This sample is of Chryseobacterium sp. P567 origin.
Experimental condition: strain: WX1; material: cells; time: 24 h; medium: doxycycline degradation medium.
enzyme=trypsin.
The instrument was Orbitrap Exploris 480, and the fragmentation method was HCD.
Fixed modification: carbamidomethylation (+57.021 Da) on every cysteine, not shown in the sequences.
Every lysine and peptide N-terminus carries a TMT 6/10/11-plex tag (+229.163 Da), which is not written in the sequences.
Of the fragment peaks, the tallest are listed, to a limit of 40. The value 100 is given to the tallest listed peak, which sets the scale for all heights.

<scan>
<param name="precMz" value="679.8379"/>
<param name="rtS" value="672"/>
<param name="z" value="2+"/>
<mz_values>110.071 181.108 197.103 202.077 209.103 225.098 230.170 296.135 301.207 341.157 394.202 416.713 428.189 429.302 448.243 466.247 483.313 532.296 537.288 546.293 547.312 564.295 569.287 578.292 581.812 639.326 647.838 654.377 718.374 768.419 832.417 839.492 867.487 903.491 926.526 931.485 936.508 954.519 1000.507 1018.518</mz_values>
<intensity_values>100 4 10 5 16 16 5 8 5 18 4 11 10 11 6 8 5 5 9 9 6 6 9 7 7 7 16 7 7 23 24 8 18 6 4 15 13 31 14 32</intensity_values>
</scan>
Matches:
* AM(ox)VGNNVSHAN	0.99
Molecular formula: C52[13C]4H92N17[15N]O19S | Error: +0.1 ppm | Cleavages seen: 8 of 10 | Protein: Large ribosomal subunit protein bL28 (rpmB, A0A1Z3W4J5)
Explained peaks:
immonium H: 110.07
int HA-CO: 181.11
int SH-CO: 197.10
int HA: 209.10
int SH: 225.10
whole tag: 230.17
int SHA: 296.14
b1: 301.21
y3: 341.16
y4: 428.19
b2: 448.24
b3-CH4SO: 483.31
b3: 547.31
b9-H2O 2+: 569.29
b9 2+: 578.29
parent-CH4SO 2+: 647.84
b5-CH4SO: 654.38
b5: 718.37
b6-CH4SO: 768.42
b6: 832.42
b7-CH4SO: 867.49
a7: 903.49
b7: 931.49
b8-CH4SO: 954.52
b8-H2O: 1000.51
b8: 1018.52